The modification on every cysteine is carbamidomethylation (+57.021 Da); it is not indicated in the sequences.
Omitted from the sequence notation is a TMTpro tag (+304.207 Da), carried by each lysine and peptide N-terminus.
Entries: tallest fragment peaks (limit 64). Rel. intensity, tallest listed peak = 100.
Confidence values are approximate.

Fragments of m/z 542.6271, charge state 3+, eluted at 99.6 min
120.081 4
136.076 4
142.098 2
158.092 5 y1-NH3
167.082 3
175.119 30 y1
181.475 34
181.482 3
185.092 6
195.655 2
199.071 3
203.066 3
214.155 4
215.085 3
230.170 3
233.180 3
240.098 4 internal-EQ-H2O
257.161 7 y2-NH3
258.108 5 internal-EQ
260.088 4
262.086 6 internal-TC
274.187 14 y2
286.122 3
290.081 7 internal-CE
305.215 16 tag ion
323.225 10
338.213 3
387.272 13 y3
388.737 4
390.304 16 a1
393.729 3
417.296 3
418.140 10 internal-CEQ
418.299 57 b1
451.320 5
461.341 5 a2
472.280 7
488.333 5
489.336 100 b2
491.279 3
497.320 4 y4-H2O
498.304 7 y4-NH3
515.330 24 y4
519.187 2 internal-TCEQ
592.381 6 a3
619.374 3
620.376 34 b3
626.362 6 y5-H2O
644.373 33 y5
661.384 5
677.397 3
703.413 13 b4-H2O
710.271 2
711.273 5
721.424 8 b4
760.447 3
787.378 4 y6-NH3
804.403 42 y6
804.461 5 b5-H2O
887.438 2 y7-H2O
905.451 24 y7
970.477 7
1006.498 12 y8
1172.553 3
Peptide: IAMTTCEQIVR
Certainty: 0.99
Runners-up: none
PTMs: only the fixed ones | Chemical formula: C62[13C]7H121N17[15N]2O21S2 | Theoretical neutral mass: 1624.8601 Da | Mass error: -0.4 ppm | Neutral mass: 1624.859 Da | Residues the ladder does not order: none

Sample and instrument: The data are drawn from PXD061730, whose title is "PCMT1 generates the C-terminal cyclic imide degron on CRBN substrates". The study's record names Homo sapiens and Mus musculus. Experimental condition: run type: fraction series; material: hippocampus; tmt channels: wild type and Crbn knockout mice (4 each); fraction: 10. The digest was prepared with trypsin. MS instrument: Orbitrap Eclipse | fragmentation: HCD.